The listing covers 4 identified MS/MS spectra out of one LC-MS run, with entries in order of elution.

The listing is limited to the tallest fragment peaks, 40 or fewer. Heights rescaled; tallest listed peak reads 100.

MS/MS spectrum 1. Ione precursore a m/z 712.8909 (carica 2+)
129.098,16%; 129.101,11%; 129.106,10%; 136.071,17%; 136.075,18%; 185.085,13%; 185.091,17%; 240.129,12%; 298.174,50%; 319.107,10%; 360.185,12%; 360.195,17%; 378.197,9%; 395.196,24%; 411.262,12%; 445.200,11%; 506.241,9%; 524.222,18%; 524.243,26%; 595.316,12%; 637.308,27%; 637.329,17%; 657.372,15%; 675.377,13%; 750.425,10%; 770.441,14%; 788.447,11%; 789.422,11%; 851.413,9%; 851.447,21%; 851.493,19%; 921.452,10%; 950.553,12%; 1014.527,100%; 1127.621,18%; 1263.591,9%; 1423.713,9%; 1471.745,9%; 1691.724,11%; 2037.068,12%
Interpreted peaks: 395.20 = y3 +KTM[Oxidation]; 524.24 = y4 +E; 637.33 = y5 +I; 750.43 = y6 +L; 851.45 = y7 +T; 1014.53 = y8 +Y; 1127.62 = y9 +L; 185.09 = b2 +SP; 298.17 = b3 +L; 411.26 = b4 +L; 675.38 = b6 +YT; 788.45 = b7 +L; 506.24 = y4-H2O; 657.37 = b6-H2O; 770.44 = b7-H2O; 136.08 = imm(Y)
Rank 1: SPLLYTLIEKTM[Oxidation]
Confidence: firm, 99%

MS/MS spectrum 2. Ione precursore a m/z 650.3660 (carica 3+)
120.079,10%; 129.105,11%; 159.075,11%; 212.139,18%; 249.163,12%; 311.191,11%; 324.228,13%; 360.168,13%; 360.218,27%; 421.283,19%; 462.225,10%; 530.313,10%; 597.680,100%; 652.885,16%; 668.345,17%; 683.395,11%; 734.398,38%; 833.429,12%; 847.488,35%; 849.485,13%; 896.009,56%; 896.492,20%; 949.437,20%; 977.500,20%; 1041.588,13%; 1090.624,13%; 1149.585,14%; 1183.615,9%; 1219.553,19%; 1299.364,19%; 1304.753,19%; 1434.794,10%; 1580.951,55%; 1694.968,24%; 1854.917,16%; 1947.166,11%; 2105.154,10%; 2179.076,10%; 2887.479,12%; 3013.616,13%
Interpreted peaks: 360.22 = y3 +NVK; 977.50 = y8; 1090.62 = y9 +I; 1304.75 = y11 +TL; 652.89 = y11 2+; 734.40 = y12 2+ +Y; 847.49 = y14 2+ +LL; 896.01 = y15 2+ +P; 597.68 = y15 3+; 159.08 = b2 +AS; 129.11 = y1-H2O; 324.23 = int(PLL)
Rank 1: ASPLLYTLIEKTMQNVK
Confidence: good, 90%

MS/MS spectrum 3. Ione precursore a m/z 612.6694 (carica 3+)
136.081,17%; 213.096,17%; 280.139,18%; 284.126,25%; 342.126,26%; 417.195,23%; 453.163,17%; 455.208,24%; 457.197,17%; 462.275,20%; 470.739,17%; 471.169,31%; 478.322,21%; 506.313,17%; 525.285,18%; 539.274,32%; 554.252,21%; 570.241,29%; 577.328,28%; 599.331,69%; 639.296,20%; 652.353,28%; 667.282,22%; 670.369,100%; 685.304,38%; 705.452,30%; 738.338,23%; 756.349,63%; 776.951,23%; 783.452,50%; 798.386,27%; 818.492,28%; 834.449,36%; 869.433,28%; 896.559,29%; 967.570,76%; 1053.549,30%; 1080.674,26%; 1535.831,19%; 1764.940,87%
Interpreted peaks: 462.28 = y4; 599.33 = y5 +H; 670.37 = y6 +A; 783.45 = y7 +L; 896.56 = y8 +L; 967.57 = y9 +A; 1080.67 = y10 +I; 776.95 = y14 2+; 834.45 = y15 2+ +D; 1764.94 = y16 +P; 284.13 = b3 +APD; 756.35 = b7; 869.43 = b8 +I; 1053.55 = b10 +AL; 1535.83 = y14-NH3; 738.34 = b7-H2O; 280.14 = int(AHA); 342.13 = int(PDE); 471.17 = int(PDEE); 685.30 = int(PDEETL)
Rank 1: APDEETLIALLAHAKML
Confidence: firm, 99%

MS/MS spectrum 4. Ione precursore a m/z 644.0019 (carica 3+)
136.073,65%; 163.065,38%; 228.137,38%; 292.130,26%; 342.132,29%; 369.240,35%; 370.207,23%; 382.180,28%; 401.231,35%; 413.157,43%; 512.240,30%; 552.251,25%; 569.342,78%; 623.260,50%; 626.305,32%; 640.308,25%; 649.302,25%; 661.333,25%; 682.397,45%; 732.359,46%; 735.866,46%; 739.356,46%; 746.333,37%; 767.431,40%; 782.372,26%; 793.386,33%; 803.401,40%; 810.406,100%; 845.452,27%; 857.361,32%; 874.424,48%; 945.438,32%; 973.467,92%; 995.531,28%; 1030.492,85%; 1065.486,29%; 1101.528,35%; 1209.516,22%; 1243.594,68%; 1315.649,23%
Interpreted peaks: 228.14 = b2 +IN; 640.31 = b6; 739.36 = b7 +V; 810.41 = b8 +A; 973.47 = b9 +Y; 1030.49 = b10 +G; 1101.53 = b11 +A; 623.26 = b6-NH3; 793.39 = b8-NH3; 292.13 = int(AYG); 342.13 = int(PDE); 370.21 = int(AAVQ); 512.24 = int(PDEAV); 136.07 = imm(Y)
Rank 1: INPDEAVAYGAAVQAAILSG
Confidence: good, 90%

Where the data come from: Source organism: Homo sapiens. Note that the peptides were measured with no protease digestion. Instrument used: TripleTOF 5600.